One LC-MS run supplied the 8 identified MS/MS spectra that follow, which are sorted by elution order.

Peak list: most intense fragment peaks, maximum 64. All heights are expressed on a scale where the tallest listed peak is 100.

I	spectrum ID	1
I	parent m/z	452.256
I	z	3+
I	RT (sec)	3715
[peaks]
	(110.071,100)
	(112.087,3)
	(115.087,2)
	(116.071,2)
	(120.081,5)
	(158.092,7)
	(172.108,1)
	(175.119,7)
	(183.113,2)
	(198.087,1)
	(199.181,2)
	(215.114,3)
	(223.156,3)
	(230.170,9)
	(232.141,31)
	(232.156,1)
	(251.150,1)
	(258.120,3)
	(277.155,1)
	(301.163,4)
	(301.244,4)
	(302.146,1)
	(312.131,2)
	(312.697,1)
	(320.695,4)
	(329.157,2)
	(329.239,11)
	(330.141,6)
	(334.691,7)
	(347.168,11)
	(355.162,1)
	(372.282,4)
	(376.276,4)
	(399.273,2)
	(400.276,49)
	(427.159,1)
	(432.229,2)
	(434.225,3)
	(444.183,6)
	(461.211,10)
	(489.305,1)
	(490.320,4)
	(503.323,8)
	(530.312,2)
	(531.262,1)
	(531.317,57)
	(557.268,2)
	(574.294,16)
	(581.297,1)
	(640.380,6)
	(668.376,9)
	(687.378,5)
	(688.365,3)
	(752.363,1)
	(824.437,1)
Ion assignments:
376.276 y1 +K(+229.16)
490.320 y2 +N
434.225 b2 +(+229.16)-M(+15.99)G
581.297 b3 +F
752.363 b5 +GN
688.365 b5-CH4SO
120.081 Imm-F
230.170 whole tag
Suggested sequence: (+229.16)-M(+15.99)GFGNLNK(+229.16)
P(correct): 90%
Calculated mass: 1353.7481 Da | Matched intensity: 7% | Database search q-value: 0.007

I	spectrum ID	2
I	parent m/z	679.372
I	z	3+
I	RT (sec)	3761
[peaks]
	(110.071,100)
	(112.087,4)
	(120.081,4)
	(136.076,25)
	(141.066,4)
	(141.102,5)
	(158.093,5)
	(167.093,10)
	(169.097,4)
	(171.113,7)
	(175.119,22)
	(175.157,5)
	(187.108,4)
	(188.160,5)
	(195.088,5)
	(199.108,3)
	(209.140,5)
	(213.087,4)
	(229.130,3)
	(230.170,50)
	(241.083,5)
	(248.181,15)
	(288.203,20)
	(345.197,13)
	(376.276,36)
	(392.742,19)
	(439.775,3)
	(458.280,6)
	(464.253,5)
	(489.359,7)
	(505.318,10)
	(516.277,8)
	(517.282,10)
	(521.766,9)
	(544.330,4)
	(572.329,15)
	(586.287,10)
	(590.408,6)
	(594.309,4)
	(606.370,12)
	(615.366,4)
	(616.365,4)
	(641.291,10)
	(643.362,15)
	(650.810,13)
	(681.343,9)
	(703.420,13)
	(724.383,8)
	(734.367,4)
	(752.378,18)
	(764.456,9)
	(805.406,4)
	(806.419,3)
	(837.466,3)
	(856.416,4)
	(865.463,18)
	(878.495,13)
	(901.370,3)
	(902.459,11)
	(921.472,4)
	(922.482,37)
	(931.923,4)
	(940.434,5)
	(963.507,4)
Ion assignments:
376.276 y1 +K[+229.1629]
489.359 y2 +I
590.408 y3 +T
764.456 y4 +C[+71.0371]
878.495 y5 +N
594.309 b3 +[+229.1629]-YSN
681.343 b4 +S
752.378 b5 +A
865.463 b6 +L
922.482 b7 +G
734.367 b5-H2O
521.766 b8-NH3++
724.383 a5
837.466 a6
167.093 internal GH-CO
171.113 internal LG
195.088 internal GH
110.071 Imm-H
136.076 Imm-Y
230.170 whole tag
Suggested sequence: [+229.1629]-YSNSALGHVNC[+71.0371]TIK[+229.1629]
P(correct): 90%

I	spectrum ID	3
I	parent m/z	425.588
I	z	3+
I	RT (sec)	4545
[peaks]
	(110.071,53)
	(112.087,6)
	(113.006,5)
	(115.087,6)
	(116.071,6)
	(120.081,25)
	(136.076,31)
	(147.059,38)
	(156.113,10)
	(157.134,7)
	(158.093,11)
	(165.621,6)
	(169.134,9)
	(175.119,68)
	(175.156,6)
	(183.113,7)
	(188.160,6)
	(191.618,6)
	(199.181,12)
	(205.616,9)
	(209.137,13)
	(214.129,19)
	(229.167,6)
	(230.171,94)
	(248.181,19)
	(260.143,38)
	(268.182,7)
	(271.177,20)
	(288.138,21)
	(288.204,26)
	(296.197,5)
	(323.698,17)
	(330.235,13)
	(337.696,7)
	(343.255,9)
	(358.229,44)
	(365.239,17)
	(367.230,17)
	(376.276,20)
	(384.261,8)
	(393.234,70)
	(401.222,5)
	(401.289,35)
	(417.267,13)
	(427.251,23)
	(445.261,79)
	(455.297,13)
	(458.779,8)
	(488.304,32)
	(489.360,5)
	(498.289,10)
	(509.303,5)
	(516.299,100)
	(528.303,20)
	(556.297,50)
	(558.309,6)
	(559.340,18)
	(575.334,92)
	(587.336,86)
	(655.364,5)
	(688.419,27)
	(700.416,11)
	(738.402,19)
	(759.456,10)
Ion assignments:
175.119 y1 +R
288.204 y2 +L
401.289 y3 +L
575.334 y4 +C[+71.0371]
688.419 y5 +L
759.456 y6 +A
358.229 b1 +[+229.1629]-Q
445.261 b2 +S
516.299 b3 +A
587.336 b4 +A
700.416 b5 +L
158.093 y1-NH3
271.177 y2-NH3
384.261 y3-NH3
558.309 y4-NH3
427.251 b2-H2O
498.289 b3-H2O
330.235 a1
417.267 a2
488.304 a3
559.340 a4
260.143 internal LC[+71.0371]-CO
288.138 internal LC[+71.0371]
401.222 internal LC[+71.0371]L
112.087 Imm-R-NH3
230.171 whole tag
Suggested sequence: [+229.1629]-QSAALC[+71.0371]LLR
P(correct): 90%

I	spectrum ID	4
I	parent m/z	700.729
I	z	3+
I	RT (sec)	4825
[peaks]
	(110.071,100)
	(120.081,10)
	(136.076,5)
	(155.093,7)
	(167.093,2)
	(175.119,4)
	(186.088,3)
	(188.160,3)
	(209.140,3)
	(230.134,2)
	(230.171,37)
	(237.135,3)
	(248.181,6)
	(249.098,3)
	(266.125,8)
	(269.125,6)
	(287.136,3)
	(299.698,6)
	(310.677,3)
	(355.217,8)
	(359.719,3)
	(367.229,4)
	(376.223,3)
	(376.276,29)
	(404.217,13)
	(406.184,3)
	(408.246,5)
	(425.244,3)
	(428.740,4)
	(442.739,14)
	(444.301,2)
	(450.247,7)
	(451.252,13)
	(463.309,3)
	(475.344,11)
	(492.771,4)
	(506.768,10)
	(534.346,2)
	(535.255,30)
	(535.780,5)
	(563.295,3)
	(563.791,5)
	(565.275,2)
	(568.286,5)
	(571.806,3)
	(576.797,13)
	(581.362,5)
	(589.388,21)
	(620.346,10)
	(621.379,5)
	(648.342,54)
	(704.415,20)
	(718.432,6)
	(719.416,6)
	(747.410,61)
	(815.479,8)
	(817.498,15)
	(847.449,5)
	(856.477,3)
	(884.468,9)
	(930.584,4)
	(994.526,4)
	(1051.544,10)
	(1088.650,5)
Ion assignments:
376.276 y1 +K[+229.1629]
475.344 y2 +V
589.388 y3 +N
704.415 y4 +D
817.498 y5 +L
930.584 y6 +I
1088.650 y8 +GT
404.217 b1 +[+229.1629]-C[+71.0371]
535.255 b2 +M
648.342 b3 +I
747.410 b4 +V
884.468 b5 +H
442.739 b5++
506.768 b6++ +Q
994.526 b6-H2O
1051.544 b7-H2O
576.797 b8-H2O++
376.223 a1
620.346 a3
719.416 a4
856.477 a5
186.088 internal QG
209.140 internal VH-CO
237.135 internal VH
266.125 internal HQ
269.125 internal QGT-H2O
287.136 internal QGT
110.071 Imm-H
230.171 whole tag
Suggested sequence: [+229.1629]-C[+71.0371]MIVHQGTILDNVK[+229.1629]
P(correct): 90%
Probable co-eluting peptide: (+229.16)-VQGADFFGHVPPSASK(+229.16), 3+, precursor 701.39. Ions: y2 463.309, y3 534.346, y4 621.379, y5 718.432, y6 815.479, b6 847.449

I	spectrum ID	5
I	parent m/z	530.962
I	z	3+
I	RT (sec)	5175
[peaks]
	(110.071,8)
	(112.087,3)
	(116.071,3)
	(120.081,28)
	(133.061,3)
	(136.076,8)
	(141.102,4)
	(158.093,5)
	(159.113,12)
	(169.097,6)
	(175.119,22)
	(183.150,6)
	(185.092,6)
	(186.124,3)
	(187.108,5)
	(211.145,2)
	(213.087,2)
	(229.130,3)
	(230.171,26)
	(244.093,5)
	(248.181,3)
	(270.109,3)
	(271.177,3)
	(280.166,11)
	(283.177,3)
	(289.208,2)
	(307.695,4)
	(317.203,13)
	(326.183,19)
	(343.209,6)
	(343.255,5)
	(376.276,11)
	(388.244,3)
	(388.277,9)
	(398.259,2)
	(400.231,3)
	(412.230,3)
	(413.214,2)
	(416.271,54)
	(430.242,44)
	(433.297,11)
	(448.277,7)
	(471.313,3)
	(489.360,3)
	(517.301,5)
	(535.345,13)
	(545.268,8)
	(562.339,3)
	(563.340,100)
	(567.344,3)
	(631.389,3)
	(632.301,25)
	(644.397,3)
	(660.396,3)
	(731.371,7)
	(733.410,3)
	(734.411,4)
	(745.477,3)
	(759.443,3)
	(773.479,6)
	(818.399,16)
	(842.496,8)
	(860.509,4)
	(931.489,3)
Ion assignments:
175.119 y1 +R
343.209 y3 +PA
430.242 y4 +S
545.268 y5 +D
632.301 y6 +S
731.371 y7 +V
818.399 y8 +S
931.489 y9 +L
317.203 b1 +(+229.16)-S
416.271 b2 +V
563.340 b3 +F
660.396 b4 +P
773.479 b5 +L
860.509 b6 +S
158.093 y1-NH3
229.130 y2-NH3
326.183 y3-NH3
412.230 y4-H2O
413.214 y4-NH3
398.259 b2-H2O
842.496 b6-H2O
289.208 a1
388.277 a2
535.345 a3
745.477 a5
141.102 internal PA-CO
159.113 internal SV-CO
169.097 internal PA
183.150 internal PL-CO
185.092 internal SP
187.108 internal SV
211.145 internal PL
112.087 Imm-R-NH3
120.081 Imm-F
230.171 whole tag
Suggested sequence: (+229.16)-SVFPLSVSDSPAR
P(correct): 99%
Calculated mass: 1589.8616 Da | Matched intensity: 79% | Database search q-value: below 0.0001

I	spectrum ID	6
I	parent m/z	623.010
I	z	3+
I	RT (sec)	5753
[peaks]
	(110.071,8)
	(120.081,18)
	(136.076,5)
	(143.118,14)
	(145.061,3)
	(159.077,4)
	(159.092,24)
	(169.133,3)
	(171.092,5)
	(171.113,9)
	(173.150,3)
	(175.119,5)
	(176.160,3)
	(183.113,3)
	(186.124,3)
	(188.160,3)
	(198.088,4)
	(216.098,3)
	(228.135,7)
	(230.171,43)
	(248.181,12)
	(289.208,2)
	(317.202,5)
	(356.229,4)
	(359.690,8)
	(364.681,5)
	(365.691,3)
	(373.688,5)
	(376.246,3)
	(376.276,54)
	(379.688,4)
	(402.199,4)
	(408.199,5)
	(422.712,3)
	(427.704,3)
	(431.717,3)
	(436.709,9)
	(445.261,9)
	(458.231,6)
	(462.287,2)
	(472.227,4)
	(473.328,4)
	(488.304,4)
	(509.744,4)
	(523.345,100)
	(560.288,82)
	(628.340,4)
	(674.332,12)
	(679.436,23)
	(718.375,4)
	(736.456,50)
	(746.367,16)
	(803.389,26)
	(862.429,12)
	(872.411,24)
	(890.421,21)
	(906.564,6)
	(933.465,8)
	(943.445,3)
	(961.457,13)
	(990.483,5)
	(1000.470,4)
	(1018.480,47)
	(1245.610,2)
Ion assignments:
376.276 y1 +K(+229.16)
523.345 y2 +F
679.436 y4 +GV
736.456 y5 +G
906.564 y7 +GL
317.202 b1 +(+229.16)-S
445.261 b2 +Q
560.288 b3 +D
746.367 b4 +W
803.389 b5 +G
890.421 b6 +S
961.457 b7 +A
1018.480 b8 +G
1245.610 b11 +LGG
872.411 b6-H2O
943.445 b7-H2O
1000.470 b8-H2O
289.208 a1
718.375 a4
862.429 a6
933.465 a7
990.483 a8
143.118 internal GL-CO
145.061 internal GS
159.077 internal SA
171.113 internal GL
198.088 internal GSA-H2O
216.098 internal GSA
228.135 internal GLG
120.081 Imm-F
159.092 Imm-W
230.171 whole tag
Suggested sequence: (+229.16)-SQDWGSAGLGGVFK(+229.16)
P(correct): 99%
Calculated mass: 1866.0041 Da | Matched intensity: 81% | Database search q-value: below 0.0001

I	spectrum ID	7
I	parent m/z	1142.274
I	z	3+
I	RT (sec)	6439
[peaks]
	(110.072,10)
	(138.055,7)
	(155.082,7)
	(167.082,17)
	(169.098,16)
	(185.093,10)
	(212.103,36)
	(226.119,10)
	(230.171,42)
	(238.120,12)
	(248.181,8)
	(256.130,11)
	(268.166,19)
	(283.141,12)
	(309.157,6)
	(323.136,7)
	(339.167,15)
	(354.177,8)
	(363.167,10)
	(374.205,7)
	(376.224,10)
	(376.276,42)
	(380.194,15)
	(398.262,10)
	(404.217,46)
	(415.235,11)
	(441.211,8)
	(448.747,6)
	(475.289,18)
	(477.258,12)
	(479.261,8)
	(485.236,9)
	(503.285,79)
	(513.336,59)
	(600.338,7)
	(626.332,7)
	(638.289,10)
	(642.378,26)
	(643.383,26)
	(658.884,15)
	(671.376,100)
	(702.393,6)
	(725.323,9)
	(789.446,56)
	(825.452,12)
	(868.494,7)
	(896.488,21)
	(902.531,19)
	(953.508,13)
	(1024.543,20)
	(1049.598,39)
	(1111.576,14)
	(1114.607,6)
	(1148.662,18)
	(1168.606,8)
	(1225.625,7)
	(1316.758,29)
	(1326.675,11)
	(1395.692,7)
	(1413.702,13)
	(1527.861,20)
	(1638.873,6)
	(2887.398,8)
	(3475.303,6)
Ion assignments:
376.276 y1 +K[+229.1629]
513.336 y2 +H
642.378 y3 +E
789.446 y4 +F
902.531 y5 +I
1049.598 y6 +F
1148.662 y7 +V
1316.758 y9 +PA
658.884 y9++
1527.861 y11 +PN
404.217 b1 +[+229.1629]-C[+71.0371]
503.285 b2 +V
600.338 b3 +P
671.376 b4 +A
825.452 b6 +PG
896.488 b7 +A
953.508 b8 +G
1024.543 b9 +A
1111.576 b10 +S
1168.606 b11 +G
1225.625 b12 +G
1326.675 b13 +T
1413.702 b14 +S
1638.873 y12-NH3
1395.692 b14-H2O
376.224 a1
475.289 a2
643.383 a4
868.494 a7
155.082 internal PG
167.082 internal SP-H2O
169.098 internal PA
185.093 internal SP
212.103 internal PN
226.119 internal QP
238.120 internal PSA-H2O
256.130 internal PSA
268.166 internal VPA
283.141 internal NPA
309.157 internal PNP
354.177 internal PGAGA
380.194 internal PNPA
415.235 internal PAVF
441.211 internal TQPN
479.261 internal PNPAV
485.236 internal PSATQ
626.332 internal PNPAVF
110.072 Imm-H
230.171 whole tag
Suggested sequence: [+229.1629]-C[+71.0371]VPAPGAGASGGTSPSATQPNPAVFIFEHK[+229.1629]
P(correct): 90%

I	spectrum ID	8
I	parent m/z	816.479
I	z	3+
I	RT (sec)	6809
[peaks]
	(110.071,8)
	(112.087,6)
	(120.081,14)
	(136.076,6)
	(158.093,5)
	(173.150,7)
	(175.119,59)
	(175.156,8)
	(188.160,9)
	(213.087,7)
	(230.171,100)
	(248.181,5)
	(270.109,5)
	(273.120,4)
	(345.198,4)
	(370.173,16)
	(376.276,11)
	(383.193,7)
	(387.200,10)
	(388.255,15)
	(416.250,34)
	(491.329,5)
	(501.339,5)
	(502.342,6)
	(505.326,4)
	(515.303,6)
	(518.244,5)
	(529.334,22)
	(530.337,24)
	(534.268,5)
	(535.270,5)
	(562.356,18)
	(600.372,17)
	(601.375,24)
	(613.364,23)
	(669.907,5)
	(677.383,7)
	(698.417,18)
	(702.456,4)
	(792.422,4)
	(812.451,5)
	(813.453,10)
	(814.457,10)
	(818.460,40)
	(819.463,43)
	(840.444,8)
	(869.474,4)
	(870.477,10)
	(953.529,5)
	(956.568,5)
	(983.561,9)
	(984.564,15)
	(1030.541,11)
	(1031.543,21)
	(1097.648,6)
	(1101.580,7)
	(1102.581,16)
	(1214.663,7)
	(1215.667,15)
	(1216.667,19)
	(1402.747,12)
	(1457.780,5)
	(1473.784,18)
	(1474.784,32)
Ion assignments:
376.276 y1 +K(+229.16)
562.356 y2 +W
677.383 y3 +D
840.444 y4 +Y
953.529 y5 +L
345.198 b1 +(+229.16)-D
702.456 b2 +K(+229.16)
505.326 b5++ +PPL
613.364 b7++ +TD
669.907 b8++ +L
698.417 b9++ +G
136.076 Imm-Y
230.171 whole tag
Suggested sequence: (+229.16)-DK(+229.16)PPLTDLGVLYDWK(+229.16)
P(correct): 90%
Calculated mass: 2446.4080 Da | Matched intensity: 24% | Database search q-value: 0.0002
Probable co-eluting peptide: (+229.16)-WLAPDGLIFPDR, 2+, precursor 814.96. Ions: y1 175.119, y3 387.200, b2 529.334, y4 534.268, b3 600.372, b5 812.451, b6 869.474

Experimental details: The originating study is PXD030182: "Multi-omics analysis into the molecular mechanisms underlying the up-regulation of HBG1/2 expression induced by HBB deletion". The sample was prepared from Homo sapiens. Sample conditions: strain: HUDEP2; material: cells; mixed conditions: wild type and HBB knockout. Proteins were subjected to digestion with trypsin. Spectra were acquired by HCD fragmentation; the instrument was LTQ Orbitrap.